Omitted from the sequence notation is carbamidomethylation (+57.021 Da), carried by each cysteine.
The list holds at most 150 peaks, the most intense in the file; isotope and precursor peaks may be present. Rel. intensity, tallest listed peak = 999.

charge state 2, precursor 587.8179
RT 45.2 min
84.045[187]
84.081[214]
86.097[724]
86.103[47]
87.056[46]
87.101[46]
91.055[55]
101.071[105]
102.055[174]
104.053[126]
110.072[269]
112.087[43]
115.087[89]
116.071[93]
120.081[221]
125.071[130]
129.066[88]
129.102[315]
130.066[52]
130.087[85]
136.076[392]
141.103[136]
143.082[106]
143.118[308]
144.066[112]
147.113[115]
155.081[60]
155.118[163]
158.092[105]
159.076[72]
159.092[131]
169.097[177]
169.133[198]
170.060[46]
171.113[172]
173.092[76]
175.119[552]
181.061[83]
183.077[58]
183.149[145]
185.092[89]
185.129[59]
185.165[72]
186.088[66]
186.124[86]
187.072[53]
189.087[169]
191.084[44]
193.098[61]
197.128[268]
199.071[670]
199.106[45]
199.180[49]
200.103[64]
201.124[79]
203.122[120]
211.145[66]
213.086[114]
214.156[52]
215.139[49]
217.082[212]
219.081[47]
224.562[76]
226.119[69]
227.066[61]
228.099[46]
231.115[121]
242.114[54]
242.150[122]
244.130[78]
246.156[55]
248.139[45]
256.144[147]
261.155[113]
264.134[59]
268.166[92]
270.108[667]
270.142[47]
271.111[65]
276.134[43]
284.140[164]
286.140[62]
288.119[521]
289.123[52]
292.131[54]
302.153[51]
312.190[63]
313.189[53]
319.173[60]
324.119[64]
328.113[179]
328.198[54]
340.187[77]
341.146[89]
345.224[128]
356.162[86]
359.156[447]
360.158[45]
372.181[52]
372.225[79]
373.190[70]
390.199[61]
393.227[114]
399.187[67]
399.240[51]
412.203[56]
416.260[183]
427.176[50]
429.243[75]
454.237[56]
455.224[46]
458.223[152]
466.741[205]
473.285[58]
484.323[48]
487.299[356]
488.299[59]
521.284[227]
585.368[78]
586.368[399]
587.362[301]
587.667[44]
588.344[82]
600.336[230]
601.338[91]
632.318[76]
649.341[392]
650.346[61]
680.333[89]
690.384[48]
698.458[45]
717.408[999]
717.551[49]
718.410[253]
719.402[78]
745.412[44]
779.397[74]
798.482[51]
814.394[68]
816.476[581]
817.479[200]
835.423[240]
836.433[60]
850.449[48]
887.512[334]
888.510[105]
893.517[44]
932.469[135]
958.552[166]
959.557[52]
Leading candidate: DTAAVMVAAGLR
Reliability: confident
Runners-up: nothing close
Molecular formula: C49H87N15O16S; Calculated monoisotopic mass: 1173.6176 Da; Precursor mass error: +3.1 ppm; Matched intensity: 48%; Bonds covered: 8 of 11; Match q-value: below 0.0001; From protein: Phospho-sugar mutase (OGH68_23005, A0ABY6ICX2); Residues: 105-116; Neutral mass: 1173.621 Da
Annotated peaks: 86.097 = immonium L/I | 87.101 = immonium L/I isotope | 101.071 = internal AG-CO | 104.053 = immonium M | 112.087 = immonium R-NH3 | 115.087 = internal AA-CO | 129.066 = internal AG | 143.082 = internal AA | 143.118 = internal AV-CO | 155.081 = internal TA-H2O | 158.092 = y1-NH3+ | 171.113 = internal AV | 173.092 = internal TA | 175.119 = y1+ | 189.087 = a2+ | 199.071 = b2-H2O+ | 200.103 = internal AAG | 203.122 = internal VM-CO | 217.082 = b2+ | 226.119 = internal TAA-H2O | 231.115 = internal VM | 242.150 = internal AAV | 244.130 = internal TAA | 270.108 = b3-H2O+ | 271.111 = b3-H2O+ isotope | 288.119 = b3+ | 289.123 = b3+ isotope | 302.153 = internal AVM | 313.189 = internal AAGL | 328.198 = y3-NH3+ | 341.146 = b4-H2O+ | 345.224 = y3+ | 359.156 = b4+ | 360.158 = b4+ isotope | 373.190 = internal AAVM | 399.240 = y4-NH3+ | 416.260 = y4+ | 458.223 = b5+ | 487.299 = y5+ | 488.299 = y5+ isotope | 717.408 = y7+ | 718.410 = y7+ isotope | 816.476 = y8+ | 817.479 = y8+ isotope | 887.512 = y9+ | 888.510 = y9+ isotope | 958.552 = y10+ | 959.557 = y10+ isotope

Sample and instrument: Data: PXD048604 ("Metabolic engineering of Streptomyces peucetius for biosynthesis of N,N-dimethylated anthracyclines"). The sample was taken from Streptomyces peucetius subsp. caesius. Protein digestion was performed with trypsin. These are HCD spectra acquired on Q Exactive HF.